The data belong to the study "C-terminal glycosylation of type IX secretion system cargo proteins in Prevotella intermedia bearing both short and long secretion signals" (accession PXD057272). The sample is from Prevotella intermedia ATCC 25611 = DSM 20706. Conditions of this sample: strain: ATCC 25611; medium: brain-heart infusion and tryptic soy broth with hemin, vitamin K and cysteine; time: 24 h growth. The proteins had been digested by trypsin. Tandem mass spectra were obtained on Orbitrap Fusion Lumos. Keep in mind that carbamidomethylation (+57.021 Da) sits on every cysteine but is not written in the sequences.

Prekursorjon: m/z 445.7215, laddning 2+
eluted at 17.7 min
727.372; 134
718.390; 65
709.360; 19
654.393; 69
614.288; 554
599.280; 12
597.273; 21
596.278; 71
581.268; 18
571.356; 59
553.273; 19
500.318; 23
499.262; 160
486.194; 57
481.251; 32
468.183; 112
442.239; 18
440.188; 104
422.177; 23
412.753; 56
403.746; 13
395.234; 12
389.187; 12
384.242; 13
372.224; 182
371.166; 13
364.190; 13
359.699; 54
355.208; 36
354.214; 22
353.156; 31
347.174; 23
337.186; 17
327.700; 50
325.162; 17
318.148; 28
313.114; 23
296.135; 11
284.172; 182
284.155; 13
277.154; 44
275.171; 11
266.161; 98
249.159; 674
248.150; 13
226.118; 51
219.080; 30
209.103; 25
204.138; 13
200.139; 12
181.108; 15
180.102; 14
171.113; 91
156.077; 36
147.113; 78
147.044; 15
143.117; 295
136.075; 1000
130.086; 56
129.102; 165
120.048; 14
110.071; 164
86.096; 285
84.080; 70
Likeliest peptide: YIDGSAHK (high)
Modifications: none
Molecular formula: C39H59N11O13
Calculated monoisotopic mass: 889.4294 Da
Error: -1.0 ppm
Protein: RagB/SusD family nutrient uptake outer membrane protein (CUB97_06185, A0A2M8M9H4)
Protein positions: 367-374
Species: Prevotella intermedia
Residues whose order the peaks leave open: none
Ions assigned: [(147.113, "y(1)+"), (284.172, "y(2)+"), (355.208, "y(3)+"), (442.239, "y(4)+"), (499.262, "y(5)+"), (614.288, "y(6)+"), (727.372, "y(7)+"), (364.190, "y(7)++"), (277.154, "b(2)+"), (129.102, "y(1)-H2O+"), (130.086, "y(1)-NH3+"), (266.161, "y(2)-H2O+"), (481.251, "y(5)-H2O+"), (596.278, "y(6)-H2O+"), (709.360, "y(7)-H2O+"), (249.159, "a(2)+"), (181.108, "internal AH-CO"), (209.103, "internal AH"), (296.135, "internal SAH"), (353.156, "internal GSAH"), (84.080, "Imm-K-NH3"), (86.096, "Imm-L/I"), (110.071, "Imm-H"), (136.075, "Imm-Y")]
Another precursor seems to contribute: GLM[+15.9949]AKPQK, 2+, precursor 444.75. Ions: b(2)+ 171.113, y(2)+ 275.171, b(3)+ 318.148, y(3)+ 372.224, b(4)+ 389.187, y(4)+ 500.318, y(5)+ 571.356, y(6)+ 718.390